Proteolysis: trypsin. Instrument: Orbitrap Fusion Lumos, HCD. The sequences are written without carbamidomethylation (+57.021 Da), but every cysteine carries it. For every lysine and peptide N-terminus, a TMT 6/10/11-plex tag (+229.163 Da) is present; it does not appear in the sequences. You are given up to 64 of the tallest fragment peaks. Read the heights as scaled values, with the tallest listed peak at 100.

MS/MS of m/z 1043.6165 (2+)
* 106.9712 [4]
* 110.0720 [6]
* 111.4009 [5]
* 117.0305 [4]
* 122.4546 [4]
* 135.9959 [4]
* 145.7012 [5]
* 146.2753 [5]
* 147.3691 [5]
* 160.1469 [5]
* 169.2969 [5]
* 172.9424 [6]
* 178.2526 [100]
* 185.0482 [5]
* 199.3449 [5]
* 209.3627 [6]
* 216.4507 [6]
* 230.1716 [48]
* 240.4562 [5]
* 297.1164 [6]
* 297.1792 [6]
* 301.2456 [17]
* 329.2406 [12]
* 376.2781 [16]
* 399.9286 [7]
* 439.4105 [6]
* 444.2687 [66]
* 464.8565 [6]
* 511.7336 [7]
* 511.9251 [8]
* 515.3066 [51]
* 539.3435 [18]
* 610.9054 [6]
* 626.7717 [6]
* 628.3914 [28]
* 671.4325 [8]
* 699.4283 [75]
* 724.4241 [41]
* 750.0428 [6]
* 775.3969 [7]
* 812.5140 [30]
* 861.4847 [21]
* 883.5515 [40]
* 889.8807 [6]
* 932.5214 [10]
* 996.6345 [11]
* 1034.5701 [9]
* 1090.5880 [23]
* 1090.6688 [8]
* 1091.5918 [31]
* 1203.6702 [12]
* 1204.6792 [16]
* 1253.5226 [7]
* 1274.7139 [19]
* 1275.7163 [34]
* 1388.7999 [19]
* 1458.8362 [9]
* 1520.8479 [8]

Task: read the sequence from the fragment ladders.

Precursor m/z 1043.6165 at 2+ works out to 2085.218 Da neutral mass.

y ions: C-terminus first, starting mass water plus a proton (19.018):
y1 376.2781: +357.2603 = K(+229.16)
y2 539.3435: +163.0654 = Y
y4 724.4241: +185.0806 = a gap (could be A + N, or G + Q, in either order)
y5 861.4847: +137.0606 = H
y6 932.5214: +71.0367 = A
y8 1090.5880: +158.0666 = a gap (could be A + S, or G + T, in either order)
y9 1203.6702: +113.0822 = L/I
y10 1274.7139: +71.0437 = A
y12 1458.8362: +184.1223 = a gap (could be A + L/I, in either order)
From the final y ion to the whole peptide (MH+): 627.39 = residues not identified by this step

b series from the N-terminal end, starting value H+ (1.007):
b1 329.2406: +328.2333 = V with the terminal +229.16
b2 444.2687: +115.0281 = D
b3 515.3066: +71.0379 = A
b4 628.3914: +113.0848 = L/I
b5 699.4283: +71.0369 = A
b6 812.5140: +113.0857 = L/I
b7 883.5515: +71.0375 = A
b8 996.6345: +113.0830 = L/I

That gives VDALALAL(158.0666 Da)AH(185.0806 Da)YK; these steps do not settle the rest. L is written for L/I.

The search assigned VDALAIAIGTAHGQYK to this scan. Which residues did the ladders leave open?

The gap of 158.0666 is GT, calculated 158.069.
The gap of 185.0806 is GQ, calculated 185.080.
Total: 2085.199 Da calculated, 2085.218 Da from the precursor.

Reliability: 99%
Assignments:
ion	m/z
immonium H	110.0720
whole tag	230.1716
a1	301.2456
b1	329.2406
y1	376.2781
b2	444.2687
b3	515.3066
y2	539.3435
b4	628.3914
a5	671.4325
b5	699.4283
y4	724.4241
b6	812.5140
y5	861.4847
b7	883.5515
y6	932.5214
b8	996.6345
y8	1090.5880
y9	1203.6702
y9 13C	1204.6792
y10	1274.7139
y12	1458.8362